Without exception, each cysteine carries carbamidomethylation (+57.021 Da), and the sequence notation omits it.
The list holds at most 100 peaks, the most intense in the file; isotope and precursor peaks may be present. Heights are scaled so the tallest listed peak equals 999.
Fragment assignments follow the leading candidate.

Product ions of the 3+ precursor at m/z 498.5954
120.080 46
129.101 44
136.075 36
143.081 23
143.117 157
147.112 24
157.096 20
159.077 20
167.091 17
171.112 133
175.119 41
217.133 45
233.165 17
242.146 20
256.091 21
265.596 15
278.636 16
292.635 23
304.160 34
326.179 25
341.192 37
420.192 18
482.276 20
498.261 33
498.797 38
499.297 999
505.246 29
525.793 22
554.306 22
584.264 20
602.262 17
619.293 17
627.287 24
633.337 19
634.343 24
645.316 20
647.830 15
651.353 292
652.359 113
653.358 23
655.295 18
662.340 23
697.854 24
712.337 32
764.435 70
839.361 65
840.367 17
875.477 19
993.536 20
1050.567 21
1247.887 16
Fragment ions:
147.11	y1+ +K
341.19	y3+ +GH
554.31	y5+ +NV
651.35	y6+ +P
326.18	y6++
764.44	y7+ +L
993.54	y9+ +TQ
1050.57	y10+ +G
525.79	y10++
662.34	y13++ +ASD
697.85	y14++ +A
171.11	b2+ +VA
242.15	b3+ +A
129.10	y1-H2O+
634.34	y6-NH3+
875.48	y8-NH3+
584.26	b7-H2O+
712.34	b8-H2O+
143.12	a2+
143.08	internal AA
157.10	internal VG
159.08	internal AS
505.25	internal PNVGH
652.36	y6+ 13C
653.36	y6+ 13C2
Putative IDs:
  VAASDGTQLPNVGHK: 99%
Mods: none
Elemental formula: C63H104N20O22
Monoisotopic mass: 1492.7634 Da
Precursor mass error: +0.6 ppm
Explained intensity: 43%
Bond coverage: 10 of 14
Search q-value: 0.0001
Source protein: Probable GMP synthase [glutamine-hydrolyzing] (gmps-1, Q09580)
Residues: 645-659
Measured neutral mass: 1492.764 Da

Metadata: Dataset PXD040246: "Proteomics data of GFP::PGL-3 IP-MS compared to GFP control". Sample: Caenorhabditis elegans. Experimental condition: material: embryos; treatment: heat stress (26 °C); extract: GFP-Trap immunoprecipitation. Enzymatic digestion was performed using trypsin. The peptide ions were fragmented by HCD; the mass spectrometer was Orbitrap Exploris 480.